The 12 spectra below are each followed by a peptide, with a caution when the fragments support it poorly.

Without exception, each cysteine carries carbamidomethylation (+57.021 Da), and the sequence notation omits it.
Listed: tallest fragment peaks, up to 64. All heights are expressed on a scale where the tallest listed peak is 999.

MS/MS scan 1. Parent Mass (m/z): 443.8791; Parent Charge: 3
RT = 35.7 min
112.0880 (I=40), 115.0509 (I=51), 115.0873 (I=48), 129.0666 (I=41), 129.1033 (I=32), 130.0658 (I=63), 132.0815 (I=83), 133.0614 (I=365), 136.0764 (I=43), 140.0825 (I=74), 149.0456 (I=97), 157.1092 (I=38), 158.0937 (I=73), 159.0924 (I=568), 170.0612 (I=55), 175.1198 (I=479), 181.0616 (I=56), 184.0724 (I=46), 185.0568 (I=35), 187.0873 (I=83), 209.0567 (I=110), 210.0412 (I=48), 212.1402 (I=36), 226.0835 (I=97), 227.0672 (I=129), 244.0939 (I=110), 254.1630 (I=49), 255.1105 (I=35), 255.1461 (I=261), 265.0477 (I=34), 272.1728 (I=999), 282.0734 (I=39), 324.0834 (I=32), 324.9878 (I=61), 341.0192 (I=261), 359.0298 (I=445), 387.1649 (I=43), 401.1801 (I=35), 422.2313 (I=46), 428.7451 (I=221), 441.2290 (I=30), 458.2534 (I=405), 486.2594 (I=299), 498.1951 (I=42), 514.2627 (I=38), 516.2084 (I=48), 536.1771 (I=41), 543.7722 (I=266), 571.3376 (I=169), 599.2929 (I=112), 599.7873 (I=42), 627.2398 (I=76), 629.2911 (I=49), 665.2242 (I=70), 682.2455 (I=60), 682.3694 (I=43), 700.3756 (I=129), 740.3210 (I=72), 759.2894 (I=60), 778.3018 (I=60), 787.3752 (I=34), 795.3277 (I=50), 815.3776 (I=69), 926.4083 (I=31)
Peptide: N[+0.9840]QDDRELWPR
P(correct): 0.80
Close rivals: NQ[+0.9840]DDRELWPR [0.15]
Species: Homo sapiens
Fragment matches (top candidate):
- Imm-R-NH3, 112.0880
- y1-H2O, 157.1092
- y1-NH3, 158.0937
- Imm-W, 159.0924
- y1, 175.1198
- b2-H2O, 226.0835
- b2-NH3, 227.0672
- b2, 244.0939
- y2-H2O, 254.1630
- y2-NH3, 255.1461
- y2, 272.1728
- int DDR, 387.1649
- int DRE, 401.1801
- y6^2+, 428.7451
- y3-NH3, 441.2290
- y3, 458.2534
- y7^2+, 486.2594
- int DREL, 514.2627
- int DDRE, 516.2084
- y8^2+, 543.7722
- y4, 571.3376
- y9-NH3^2+, 599.2929
- y5-H2O, 682.3694
- y5, 700.3756
- b6, 759.2894

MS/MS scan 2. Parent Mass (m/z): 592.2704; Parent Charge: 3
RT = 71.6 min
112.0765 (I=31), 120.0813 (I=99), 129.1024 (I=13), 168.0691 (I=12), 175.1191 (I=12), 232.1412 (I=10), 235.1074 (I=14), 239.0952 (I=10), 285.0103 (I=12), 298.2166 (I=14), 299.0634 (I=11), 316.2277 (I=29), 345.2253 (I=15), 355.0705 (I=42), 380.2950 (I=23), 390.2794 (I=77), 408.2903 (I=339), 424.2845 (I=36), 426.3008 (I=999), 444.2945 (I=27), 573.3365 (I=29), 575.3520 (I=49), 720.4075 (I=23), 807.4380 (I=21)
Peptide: EM[+15.9949]TDGGVDFSFEVIGR
P(correct): 0.90
Bonds covered: 7 of 15
Fragment matches:
- Imm-F, 120.0813
- y1, 175.1191
- y2, 232.1412
- y3, 345.2253
- y4, 444.2945
- y5, 573.3365
- y6, 720.4075
- y7, 807.4380

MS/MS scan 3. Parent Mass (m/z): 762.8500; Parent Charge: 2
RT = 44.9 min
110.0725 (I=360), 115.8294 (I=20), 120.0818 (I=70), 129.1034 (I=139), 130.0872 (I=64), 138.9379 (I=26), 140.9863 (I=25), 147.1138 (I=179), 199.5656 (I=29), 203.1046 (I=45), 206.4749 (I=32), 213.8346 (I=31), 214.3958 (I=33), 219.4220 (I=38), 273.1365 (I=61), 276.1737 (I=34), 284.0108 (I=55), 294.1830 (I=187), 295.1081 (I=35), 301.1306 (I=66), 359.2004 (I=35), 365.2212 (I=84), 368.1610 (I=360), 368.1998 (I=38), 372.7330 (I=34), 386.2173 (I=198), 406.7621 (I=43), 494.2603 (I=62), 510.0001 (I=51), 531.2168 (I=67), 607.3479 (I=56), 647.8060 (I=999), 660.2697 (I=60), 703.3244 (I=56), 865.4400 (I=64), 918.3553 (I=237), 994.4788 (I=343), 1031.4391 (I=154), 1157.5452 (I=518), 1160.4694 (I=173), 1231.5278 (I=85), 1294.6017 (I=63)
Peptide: TEHYEEQ[+0.9840]IEAFK
P(correct): 0.99
Bonds covered: 9 of 11
Species: Homo sapiens
Fragment matches:
- Imm-H, 110.0725
- Imm-F, 120.0818
- y1-H2O, 129.1034
- y1-NH3, 130.0872
- y1, 147.1138
- a2, 203.1046
- int HY-CO, 273.1365
- y2-H2O, 276.1737
- y2, 294.1830
- int HY, 301.1306
- y3, 365.2212
- b3, 368.1610
- y4, 494.2603
- b4, 531.2168
- y5, 607.3479
- y10^2+, 647.8060
- b5, 660.2697
- y11-H2O^2+, 703.3244
- y7, 865.4400
- b7, 918.3553
- y8, 994.4788
- b8, 1031.4391
- y9, 1157.5452
- b9, 1160.4694
- b10, 1231.5278
- y10, 1294.6017

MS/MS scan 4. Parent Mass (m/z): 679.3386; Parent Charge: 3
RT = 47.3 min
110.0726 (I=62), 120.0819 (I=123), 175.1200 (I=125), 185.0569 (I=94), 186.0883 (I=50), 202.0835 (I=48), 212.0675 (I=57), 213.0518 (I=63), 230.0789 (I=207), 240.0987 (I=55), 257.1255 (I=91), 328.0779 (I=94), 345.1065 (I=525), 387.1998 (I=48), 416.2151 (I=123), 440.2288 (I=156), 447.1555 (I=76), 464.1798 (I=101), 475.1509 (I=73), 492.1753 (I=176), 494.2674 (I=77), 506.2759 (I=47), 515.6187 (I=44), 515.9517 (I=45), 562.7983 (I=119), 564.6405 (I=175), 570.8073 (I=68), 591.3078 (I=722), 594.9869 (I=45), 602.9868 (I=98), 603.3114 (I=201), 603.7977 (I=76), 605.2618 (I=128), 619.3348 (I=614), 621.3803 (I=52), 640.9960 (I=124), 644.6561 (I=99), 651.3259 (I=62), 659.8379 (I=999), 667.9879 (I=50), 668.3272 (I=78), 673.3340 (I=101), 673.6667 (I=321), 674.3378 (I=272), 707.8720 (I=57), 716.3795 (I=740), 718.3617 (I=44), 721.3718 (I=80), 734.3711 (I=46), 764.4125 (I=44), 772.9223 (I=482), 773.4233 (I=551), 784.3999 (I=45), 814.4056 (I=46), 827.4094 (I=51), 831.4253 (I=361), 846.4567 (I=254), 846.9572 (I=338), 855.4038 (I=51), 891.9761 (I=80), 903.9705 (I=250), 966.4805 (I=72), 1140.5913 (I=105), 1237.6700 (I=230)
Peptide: DNDFLLHGHRPPMPSFR
P(correct): 0.99
Bonds covered: 14 of 16
Species: Homo sapiens
Fragment matches:
- Imm-H, 110.0726
- Imm-F, 120.0819
- y1, 175.1200
- a2, 202.0835
- b2-H2O, 212.0675
- b2-NH3, 213.0518
- b2, 230.0789
- b3-NH3, 328.0779
- b3, 345.1065
- y7^2+, 416.2151
- a4, 464.1798
- b4-NH3, 475.1509
- b4, 492.1753
- y8^2+, 494.2674
- y4, 506.2759
- y9^2+, 562.7983
- y14^3+, 564.6405
- y10^2+, 591.3078
- y15^3+, 602.9868
- b5, 605.2618
- y16^3+, 640.9960
- y11-NH3^2+, 651.3259
- y11^2+, 659.8379
- precursor-H2O^3+, 673.3340
- precursor-NH3^3+, 673.6667
- y12-NH3^2+, 707.8720
- y12^2+, 716.3795
- y6, 734.3711
- y13-NH3^2+, 764.4125
- y13^2+, 772.9223
- y13^2+ iso1, 773.4233
- b14^2+, 814.4056
- a7, 827.4094
- y7, 831.4253
- y14^2+, 846.4567
- y14^2+ iso1, 846.9572
- b7, 855.4038
- y15^2+, 903.9705

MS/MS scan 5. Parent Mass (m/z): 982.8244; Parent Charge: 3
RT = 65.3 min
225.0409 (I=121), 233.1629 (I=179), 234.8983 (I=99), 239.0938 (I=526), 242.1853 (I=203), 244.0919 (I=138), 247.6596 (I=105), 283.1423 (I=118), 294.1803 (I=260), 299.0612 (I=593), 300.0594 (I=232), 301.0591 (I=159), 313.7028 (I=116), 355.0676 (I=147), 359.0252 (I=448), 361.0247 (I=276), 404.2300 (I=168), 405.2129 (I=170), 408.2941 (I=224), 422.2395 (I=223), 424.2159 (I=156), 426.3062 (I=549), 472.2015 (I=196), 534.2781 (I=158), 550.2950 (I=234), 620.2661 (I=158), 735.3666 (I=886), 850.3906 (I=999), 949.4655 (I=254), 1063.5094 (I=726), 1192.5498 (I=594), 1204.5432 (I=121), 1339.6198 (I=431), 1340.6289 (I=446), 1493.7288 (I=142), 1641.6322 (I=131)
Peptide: ALKLPSTGEGTQFYLFENVDNAQQFK with an M+1 precursor
P(correct): 0.90
Bonds covered: 11 of 25
Species: Homo sapiens
Fragment matches:
- int LK, 242.1853
- int EN, 244.0919
- y2, 294.1803
- y3-H2O, 404.2300
- y3-NH3, 405.2129
- b4-H2O, 408.2941
- y3, 422.2395
- b4, 426.3062
- int PSTGE, 472.2015
- y4, 550.2950
- y6, 735.3666
- y7, 850.3906
- y8, 949.4655
- y9, 1063.5094
- y10, 1192.5498
- y11, 1339.6198
- y11 iso1, 1340.6289
- b14, 1493.7288

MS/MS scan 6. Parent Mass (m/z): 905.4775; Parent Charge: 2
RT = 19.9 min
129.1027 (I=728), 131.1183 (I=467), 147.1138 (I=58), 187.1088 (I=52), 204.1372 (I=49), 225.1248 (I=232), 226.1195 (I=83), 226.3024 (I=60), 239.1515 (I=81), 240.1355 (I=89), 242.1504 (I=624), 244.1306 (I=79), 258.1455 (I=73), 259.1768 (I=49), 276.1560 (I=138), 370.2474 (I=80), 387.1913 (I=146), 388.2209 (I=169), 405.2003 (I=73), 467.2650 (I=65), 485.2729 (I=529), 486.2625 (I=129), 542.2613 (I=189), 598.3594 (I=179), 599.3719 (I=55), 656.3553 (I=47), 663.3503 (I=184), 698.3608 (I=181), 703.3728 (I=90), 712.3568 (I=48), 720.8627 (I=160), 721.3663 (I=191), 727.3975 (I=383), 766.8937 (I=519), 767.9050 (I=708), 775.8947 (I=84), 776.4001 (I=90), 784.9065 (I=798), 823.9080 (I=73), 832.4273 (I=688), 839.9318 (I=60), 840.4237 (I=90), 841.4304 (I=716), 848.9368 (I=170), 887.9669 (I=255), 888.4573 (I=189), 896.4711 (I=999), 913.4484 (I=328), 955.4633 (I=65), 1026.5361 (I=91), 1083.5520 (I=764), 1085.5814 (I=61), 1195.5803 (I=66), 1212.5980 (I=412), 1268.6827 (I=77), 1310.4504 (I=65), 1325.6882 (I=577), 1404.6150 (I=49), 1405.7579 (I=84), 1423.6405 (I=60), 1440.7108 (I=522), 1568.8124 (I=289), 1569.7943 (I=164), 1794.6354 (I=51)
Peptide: LQKDLEGLSQRHEEK
P(correct): 0.99
Bonds covered: 13 of 14
Species: Homo sapiens
Fragment matches:
- y1-H2O, 129.1027
- y1, 147.1138
- b2-NH3, 225.1248
- b2, 242.1504
- int KD, 244.1306
- y2-H2O, 258.1455
- y2, 276.1560
- b3, 370.2474
- y3-H2O, 387.1913
- y3, 405.2003
- b4-H2O, 467.2650
- b4, 485.2729
- y4, 542.2613
- b5, 598.3594
- y11^2+, 663.3503
- y5, 698.3608
- b12^2+, 703.3728
- y12-NH3^2+, 712.3568
- y12^2+, 720.8627
- y12^2+ iso1, 721.3663
- b6, 727.3975
- b13^2+, 767.9050
- y13-H2O^2+, 775.8947
- y13-NH3^2+, 776.4001
- y13^2+, 784.9065
- b14-NH3^2+, 823.9080
- b14^2+, 832.4273
- y14-H2O^2+, 839.9318
- y14-NH3^2+, 840.4237
- y14^2+, 848.9368
- precursor-H2O^2+, 896.4711
- y7, 913.4484
- y8, 1026.5361
- y9, 1083.5520
- y10-NH3, 1195.5803
- y10, 1212.5980
- b11, 1268.6827
- y11, 1325.6882
- b12, 1405.7579
- y12, 1440.7108
- y13, 1568.8124

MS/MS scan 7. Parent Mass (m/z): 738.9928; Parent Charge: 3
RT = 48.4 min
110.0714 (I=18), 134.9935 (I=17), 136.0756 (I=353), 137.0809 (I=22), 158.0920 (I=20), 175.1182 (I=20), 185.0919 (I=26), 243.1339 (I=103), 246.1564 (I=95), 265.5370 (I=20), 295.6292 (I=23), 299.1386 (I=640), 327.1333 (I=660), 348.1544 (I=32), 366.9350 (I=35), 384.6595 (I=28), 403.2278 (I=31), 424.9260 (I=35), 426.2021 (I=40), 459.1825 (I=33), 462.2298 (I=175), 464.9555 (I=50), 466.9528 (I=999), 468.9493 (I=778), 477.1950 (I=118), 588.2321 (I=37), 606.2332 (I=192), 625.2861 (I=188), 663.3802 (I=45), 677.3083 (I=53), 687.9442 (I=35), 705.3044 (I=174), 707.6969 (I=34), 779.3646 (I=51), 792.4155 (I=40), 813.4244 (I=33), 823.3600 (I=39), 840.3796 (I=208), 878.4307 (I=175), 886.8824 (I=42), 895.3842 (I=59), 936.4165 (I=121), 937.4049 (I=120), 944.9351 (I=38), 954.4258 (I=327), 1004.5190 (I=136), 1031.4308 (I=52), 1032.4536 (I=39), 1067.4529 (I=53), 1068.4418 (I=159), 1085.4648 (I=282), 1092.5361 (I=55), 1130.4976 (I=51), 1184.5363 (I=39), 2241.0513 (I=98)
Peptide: YYVPSYEEVMNTNYSEAR
P(correct): 0.99
Bonds covered: 10 of 17
Species: Homo sapiens
Fragment matches:
- Imm-Y, 136.0756
- Imm-Y iso1, 137.0809
- y1-NH3, 158.0920
- y1, 175.1182
- int PS, 185.0919
- y2, 246.1564
- a2, 299.1386
- b2, 327.1333
- int PSY, 348.1544
- b3, 426.2021
- y4, 462.2298
- int PSYE, 477.1950
- y5, 625.2861
- int PSYEEV, 705.3044
- y7-NH3, 823.3600
- y7, 840.3796
- y15-NH3^2+, 886.8824
- y15^2+, 895.3842
- y8-H2O, 936.4165
- y8-NH3, 937.4049
- y8, 954.4258
- b8, 1031.4308
- y9-H2O, 1067.4529
- y9-NH3, 1068.4418
- y9, 1085.4648
- b9, 1130.4976
- y10, 1184.5363

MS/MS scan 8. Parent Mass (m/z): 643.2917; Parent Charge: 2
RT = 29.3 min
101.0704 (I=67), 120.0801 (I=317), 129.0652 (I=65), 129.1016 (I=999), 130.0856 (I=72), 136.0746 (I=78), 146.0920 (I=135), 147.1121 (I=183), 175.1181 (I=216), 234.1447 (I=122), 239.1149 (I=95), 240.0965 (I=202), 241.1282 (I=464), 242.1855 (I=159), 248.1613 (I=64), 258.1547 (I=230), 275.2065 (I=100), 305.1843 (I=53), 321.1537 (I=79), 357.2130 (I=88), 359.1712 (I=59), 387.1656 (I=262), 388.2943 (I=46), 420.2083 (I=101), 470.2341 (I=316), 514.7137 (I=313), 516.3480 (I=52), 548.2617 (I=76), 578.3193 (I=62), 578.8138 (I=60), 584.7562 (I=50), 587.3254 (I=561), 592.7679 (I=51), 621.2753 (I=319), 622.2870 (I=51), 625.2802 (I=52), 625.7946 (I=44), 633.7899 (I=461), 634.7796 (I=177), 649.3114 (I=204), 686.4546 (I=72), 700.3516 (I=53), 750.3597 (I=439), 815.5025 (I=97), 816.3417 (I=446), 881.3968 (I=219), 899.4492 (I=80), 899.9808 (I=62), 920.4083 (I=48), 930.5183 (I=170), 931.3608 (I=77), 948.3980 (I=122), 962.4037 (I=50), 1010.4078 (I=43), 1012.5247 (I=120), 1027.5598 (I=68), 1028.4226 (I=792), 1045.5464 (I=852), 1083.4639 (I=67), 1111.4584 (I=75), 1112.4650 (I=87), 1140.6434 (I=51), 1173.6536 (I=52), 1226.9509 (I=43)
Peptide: QQFMTTQDASK with an M+1 precursor
P(correct): 0.45
Close rivals: QQ[+0.9840]FMTTQDASK [0.25]; Q[+0.9840]QFMTTQDASK [0.15]
Species: Homo sapiens
Fragment matches (top candidate):
- a1, 101.0704
- Imm-F, 120.0801
- y1-H2O, 129.1016
- y1-NH3, 130.0856
- y1, 147.1121
- y2, 234.1447
- b2-H2O, 239.1149
- b2-NH3, 240.0965
- y3, 305.1843
- b3-NH3, 387.1656
- y4, 420.2083
- y5, 548.2617
- precursor-H2O^2+, 633.7899
- y6, 649.3114
- y7, 750.3597
- y8, 881.3968
- b8-H2O, 962.4037

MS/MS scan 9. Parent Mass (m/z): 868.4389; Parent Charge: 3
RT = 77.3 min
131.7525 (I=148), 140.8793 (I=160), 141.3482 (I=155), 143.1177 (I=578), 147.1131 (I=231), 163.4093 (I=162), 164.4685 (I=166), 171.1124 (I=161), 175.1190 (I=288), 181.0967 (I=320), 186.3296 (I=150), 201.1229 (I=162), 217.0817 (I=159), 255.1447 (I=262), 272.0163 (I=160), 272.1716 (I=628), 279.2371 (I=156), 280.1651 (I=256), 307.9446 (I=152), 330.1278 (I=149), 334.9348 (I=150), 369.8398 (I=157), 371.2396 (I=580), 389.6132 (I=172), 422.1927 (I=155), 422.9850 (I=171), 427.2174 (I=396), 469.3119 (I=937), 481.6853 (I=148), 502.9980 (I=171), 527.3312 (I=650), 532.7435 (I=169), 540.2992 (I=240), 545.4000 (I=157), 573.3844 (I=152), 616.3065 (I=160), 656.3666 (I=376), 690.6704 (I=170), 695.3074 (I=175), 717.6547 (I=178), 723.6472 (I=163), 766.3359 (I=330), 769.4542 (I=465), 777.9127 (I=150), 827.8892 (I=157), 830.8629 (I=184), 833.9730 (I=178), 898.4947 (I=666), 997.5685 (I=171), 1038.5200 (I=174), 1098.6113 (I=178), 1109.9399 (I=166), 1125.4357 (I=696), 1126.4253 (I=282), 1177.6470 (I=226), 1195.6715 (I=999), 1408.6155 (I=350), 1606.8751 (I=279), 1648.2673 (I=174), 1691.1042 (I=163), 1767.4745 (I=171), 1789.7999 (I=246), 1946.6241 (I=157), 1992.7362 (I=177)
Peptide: AVPPNNSNAAEDDLPTVELQ[+0.9840]GVVPR
P(correct): 0.90
Bonds covered: 11 of 24
Species: Homo sapiens
Fragment matches:
- a2, 143.1177
- b2, 171.1124
- y1, 175.1190
- y2-NH3, 255.1447
- y2, 272.1716
- y3, 371.2396
- int DLPT, 427.2174
- y5, 527.3312
- int PTVEL, 540.2992
- y6, 656.3666
- y7, 769.4542
- y8, 898.4947
- y9, 997.5685
- y10, 1098.6113
- y11-H2O, 1177.6470
- y11, 1195.6715
- b14, 1408.6155

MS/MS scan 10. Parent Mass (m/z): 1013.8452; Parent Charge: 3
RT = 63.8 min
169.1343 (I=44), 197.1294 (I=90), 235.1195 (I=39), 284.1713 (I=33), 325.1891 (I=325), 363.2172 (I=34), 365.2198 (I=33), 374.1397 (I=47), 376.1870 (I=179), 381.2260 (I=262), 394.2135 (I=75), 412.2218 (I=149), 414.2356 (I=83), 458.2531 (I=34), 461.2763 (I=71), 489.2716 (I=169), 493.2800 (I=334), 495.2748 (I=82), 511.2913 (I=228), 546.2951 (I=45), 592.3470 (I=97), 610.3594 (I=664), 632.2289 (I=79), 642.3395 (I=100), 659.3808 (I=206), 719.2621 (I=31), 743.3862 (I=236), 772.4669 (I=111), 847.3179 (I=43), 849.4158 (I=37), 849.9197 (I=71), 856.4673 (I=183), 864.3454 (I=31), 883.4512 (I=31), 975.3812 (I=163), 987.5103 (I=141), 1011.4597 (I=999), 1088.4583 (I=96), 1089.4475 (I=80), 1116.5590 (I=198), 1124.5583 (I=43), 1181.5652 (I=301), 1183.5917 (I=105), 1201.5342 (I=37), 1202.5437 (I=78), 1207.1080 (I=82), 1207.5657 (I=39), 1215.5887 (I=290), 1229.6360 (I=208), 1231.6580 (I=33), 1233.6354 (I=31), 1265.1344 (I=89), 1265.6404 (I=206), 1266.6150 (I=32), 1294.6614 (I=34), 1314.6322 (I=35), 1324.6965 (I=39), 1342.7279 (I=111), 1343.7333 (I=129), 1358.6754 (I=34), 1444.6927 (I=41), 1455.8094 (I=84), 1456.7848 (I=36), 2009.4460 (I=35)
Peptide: PVQSVVPEM[+15.9949]EESGAQLLLEMLTFNPHK
P(correct): 0.99
Bonds covered: 16 of 26
Species: Homo sapiens
Fragment matches:
- a2, 169.1343
- b2, 197.1294
- int PH, 235.1195
- y2, 284.1713
- b3, 325.1891
- y3-H2O, 363.2172
- int PEM[+15.9949], 374.1397
- y3, 381.2260
- b4-H2O, 394.2135
- b4, 412.2218
- int VQSV, 414.2356
- b5-H2O, 493.2800
- y4, 495.2748
- b5, 511.2913
- b6-H2O, 592.3470
- b6, 610.3594
- int PEM[+15.9949]EE, 632.2289
- y5, 642.3395
- int PEM[+15.9949]EES, 719.2621
- y6, 743.3862
- y7, 856.4673
- y8, 987.5103
- y9, 1116.5590
- y21-CH4SO^2+, 1183.5917
- y21^2+, 1215.5887
- y10, 1229.6360
- y22^2+, 1265.1344
- y22^2+ iso1, 1265.6404
- y11-H2O, 1324.6965
- y11, 1342.7279
- y11 iso1, 1343.7333
- y12, 1455.8094

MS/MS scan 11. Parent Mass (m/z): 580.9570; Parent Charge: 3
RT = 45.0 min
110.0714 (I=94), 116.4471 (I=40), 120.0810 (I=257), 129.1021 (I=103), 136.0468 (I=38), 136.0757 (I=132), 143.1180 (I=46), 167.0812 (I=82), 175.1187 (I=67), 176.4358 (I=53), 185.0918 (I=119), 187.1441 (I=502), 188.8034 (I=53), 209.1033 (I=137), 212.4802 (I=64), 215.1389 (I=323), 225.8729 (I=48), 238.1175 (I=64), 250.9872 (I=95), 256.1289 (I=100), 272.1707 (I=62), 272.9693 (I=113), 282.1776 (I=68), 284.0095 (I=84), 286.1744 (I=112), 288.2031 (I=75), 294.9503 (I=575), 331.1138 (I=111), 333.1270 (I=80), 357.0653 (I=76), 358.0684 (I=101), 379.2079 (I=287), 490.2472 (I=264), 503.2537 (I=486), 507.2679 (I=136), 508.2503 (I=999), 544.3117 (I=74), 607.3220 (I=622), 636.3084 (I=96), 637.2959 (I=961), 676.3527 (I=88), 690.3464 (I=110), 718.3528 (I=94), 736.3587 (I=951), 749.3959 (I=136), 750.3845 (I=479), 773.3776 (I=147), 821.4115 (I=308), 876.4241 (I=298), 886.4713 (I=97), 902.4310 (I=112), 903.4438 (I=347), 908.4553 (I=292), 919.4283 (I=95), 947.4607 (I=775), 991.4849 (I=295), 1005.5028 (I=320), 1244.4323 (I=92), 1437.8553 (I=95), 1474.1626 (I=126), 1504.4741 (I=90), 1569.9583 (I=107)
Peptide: AHGLEVEPSALEQ[+0.9840]GFR
P(correct): 0.99
Bonds covered: 10 of 15
Species: Homo sapiens
Fragment matches:
- Imm-H, 110.0714
- Imm-F, 120.0810
- int PS-H2O, 167.0812
- y1, 175.1187
- int PS, 185.0918
- b2, 209.1033
- int PSA-H2O, 238.1175
- int PSA, 256.1289
- b4, 379.2079
- b5-H2O, 490.2472
- y9^2+, 503.2537
- b5, 508.2503
- b6, 607.3220
- y5, 637.2959
- b7-H2O, 718.3528
- b7, 736.3587
- y6, 750.3845
- y7, 821.4115
- b9-H2O, 902.4310
- y8, 908.4553
- b10, 991.4849
- y9, 1005.5028

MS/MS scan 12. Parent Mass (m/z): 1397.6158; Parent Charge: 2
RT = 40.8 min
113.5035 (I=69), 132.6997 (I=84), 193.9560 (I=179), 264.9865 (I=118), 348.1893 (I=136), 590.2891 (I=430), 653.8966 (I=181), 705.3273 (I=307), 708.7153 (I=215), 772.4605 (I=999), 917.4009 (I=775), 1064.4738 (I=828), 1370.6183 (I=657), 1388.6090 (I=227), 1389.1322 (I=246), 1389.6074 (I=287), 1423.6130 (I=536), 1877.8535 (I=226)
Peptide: MGQAGSTISNSHAQPFDFPDDNQNSK with an M+1 precursor
P(correct): 0.60
Fragment matches:
- y3, 348.1893
- y5, 590.2891
- y6, 705.3273
- y8, 917.4009
- y9, 1064.4738
- b14, 1370.6183
- precursor-NH3^2+, 1388.6090
- y12, 1423.6130

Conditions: The material is from Homo sapiens. Enzyme: trypsin. Ions fragmented via HCD.